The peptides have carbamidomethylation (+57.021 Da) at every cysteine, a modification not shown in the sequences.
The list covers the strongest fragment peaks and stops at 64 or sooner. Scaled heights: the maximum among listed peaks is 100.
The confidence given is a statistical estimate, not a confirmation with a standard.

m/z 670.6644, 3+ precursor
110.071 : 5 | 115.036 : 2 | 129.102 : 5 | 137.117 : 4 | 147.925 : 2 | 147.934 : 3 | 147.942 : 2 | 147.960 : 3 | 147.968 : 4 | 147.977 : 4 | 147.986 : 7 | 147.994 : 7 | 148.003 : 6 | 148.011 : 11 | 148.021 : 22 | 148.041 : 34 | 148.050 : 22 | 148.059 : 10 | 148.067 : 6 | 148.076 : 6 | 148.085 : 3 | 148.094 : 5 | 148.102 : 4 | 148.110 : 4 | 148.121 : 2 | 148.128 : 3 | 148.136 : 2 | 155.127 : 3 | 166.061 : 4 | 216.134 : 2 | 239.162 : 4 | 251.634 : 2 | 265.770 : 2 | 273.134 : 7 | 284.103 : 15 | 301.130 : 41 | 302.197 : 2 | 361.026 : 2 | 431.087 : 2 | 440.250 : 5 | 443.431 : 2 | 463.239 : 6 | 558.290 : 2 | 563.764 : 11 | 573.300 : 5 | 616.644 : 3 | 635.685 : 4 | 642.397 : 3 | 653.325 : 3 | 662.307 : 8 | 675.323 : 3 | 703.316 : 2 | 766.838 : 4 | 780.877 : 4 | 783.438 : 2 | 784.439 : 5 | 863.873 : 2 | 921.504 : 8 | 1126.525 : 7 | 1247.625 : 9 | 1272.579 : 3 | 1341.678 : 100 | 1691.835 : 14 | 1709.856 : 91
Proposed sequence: YHPDK[Label:13C(6)15N(2)]NPDNPEAADK[Label:13C(6)15N(2)]FK[Label:13C(6)15N(2)]
Match confidence: 70%
Lower-ranked matches: other - 30%
Fragment ions: y15 1709.856 | b2 301.130 | y15-H2O 1691.835 | y11 1247.625 | y8 921.504 | a2 273.134 | int(PDK[Label:13C(6)15N(2)]N) 463.239 | Imm-H 110.071 | y1-H2O 137.117 | int(PDK[Label:13C(6)15N(2)]NPD) 675.323 | y1 155.127 | y2 302.197

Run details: The sample was obtained from Homo sapiens. Recorded for this sample: strain: Jurkat T cells with heavy-labelled Raji B cells; material: PD-1-OST affinity-purified complexes from cell lysate; extract: Strep-Tactin affinity purification. The proteins underwent trypsin digestion. Instrument for these spectra: Orbitrap Fusion Lumos. The software merged each recognised isotope cluster into one peak at charge 1.